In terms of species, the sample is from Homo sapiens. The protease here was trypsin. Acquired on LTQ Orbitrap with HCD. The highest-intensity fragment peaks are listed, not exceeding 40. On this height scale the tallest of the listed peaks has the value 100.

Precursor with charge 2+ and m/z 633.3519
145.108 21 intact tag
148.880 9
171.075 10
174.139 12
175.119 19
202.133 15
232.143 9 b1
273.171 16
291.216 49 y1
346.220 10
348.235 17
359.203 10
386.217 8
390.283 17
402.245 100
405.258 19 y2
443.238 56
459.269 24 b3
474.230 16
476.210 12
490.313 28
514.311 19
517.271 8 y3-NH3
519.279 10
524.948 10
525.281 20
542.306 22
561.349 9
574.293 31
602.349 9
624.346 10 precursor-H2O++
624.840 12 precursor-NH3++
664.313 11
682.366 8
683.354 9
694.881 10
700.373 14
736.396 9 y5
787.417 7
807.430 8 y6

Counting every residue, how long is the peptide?
The peptide is 9 residues long.

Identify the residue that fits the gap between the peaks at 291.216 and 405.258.
The gap amounts to 114.042; the matching residue is asparagine (N) at residue mass 114.043.

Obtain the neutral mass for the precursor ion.
1264.689 Da [(m/z − 1.00728) × 2].

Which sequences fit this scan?
[+144.1021]-SVQATTENK[+144.1021], almost certain, 99%

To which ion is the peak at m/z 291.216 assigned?
m/z 291.216 represents y1, namely the last residue (K), charge 1+.

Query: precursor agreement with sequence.
By calculation the m/z is 633.3506, which means an error of +2.0 ppm.

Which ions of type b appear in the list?
b1 and b3.

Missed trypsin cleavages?
None.